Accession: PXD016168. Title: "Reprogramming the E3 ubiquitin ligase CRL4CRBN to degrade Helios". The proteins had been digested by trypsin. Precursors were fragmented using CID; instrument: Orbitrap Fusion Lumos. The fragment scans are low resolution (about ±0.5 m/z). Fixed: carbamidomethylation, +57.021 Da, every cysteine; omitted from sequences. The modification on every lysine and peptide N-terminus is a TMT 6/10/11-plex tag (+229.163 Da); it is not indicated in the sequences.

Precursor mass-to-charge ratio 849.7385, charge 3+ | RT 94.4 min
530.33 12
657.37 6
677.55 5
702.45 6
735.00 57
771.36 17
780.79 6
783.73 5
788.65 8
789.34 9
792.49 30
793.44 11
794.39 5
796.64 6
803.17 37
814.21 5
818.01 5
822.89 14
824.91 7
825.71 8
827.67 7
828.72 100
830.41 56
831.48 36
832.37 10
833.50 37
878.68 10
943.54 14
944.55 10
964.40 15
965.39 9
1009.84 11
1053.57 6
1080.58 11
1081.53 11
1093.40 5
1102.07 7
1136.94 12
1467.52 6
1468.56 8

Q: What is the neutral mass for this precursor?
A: Result 2546.194 Da; calc: (m/z − 1.00728) × 3.

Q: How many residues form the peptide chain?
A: The peptide has 20 residues.

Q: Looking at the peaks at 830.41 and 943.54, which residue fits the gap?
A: The gap is 113.13, which matches leucine or isoleucine (L/I), residue mass 113.08.

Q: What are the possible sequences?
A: {"NADFDGDEM(+15.99)NLHLPQSLETR": "99%"}

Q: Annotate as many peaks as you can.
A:
830.41: y7+
943.54: y8+
1080.58: y9+
792.49: y13++
878.68: y15++
1009.84: y17++
530.33: b3+
964.40: b7+
1093.40: b8+
1467.52: b11+
803.17: b12++
1136.94: b18++
831.48: y7+ M+1
944.55: y8+ M+1
965.39: b7+ M+1

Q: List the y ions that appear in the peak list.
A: y7, y8, y9, y13, y15 and y17.

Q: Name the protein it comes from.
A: DNA-directed RNA polymerase II subunit RPB1 (POLR2A, P24928), residues 493 to 512.

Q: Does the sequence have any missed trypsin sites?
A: No, none.